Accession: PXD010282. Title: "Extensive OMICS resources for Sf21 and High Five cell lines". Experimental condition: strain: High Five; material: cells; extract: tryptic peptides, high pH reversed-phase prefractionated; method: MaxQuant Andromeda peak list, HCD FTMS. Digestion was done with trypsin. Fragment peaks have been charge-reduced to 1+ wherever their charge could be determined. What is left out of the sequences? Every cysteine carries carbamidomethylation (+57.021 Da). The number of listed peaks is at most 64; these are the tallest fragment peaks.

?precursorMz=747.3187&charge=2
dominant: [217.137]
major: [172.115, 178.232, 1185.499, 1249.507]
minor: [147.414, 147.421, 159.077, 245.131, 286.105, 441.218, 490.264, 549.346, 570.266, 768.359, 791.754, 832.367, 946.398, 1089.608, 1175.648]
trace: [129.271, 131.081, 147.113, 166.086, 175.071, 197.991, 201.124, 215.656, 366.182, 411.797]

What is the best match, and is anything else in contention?
MISSENFDEFM[Oxidation]K
Estimated probability: 0.99

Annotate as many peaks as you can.
147.113 is y1 | 175.071 is internal SS | 201.124 is internal IS | 217.137 is a2 | 245.131 is b2 | 441.218 is y3 | 570.266 is y4 | 768.359 is y6-CH4SO | 832.367 is y6 | 946.398 is y7 | 1249.507 is y10

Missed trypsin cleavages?
It has none.

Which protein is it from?
Fatty acid-binding protein, muscle (LOC113493519, A0A7E5VGA5, Trichoplusia ni), residues 10 to 21.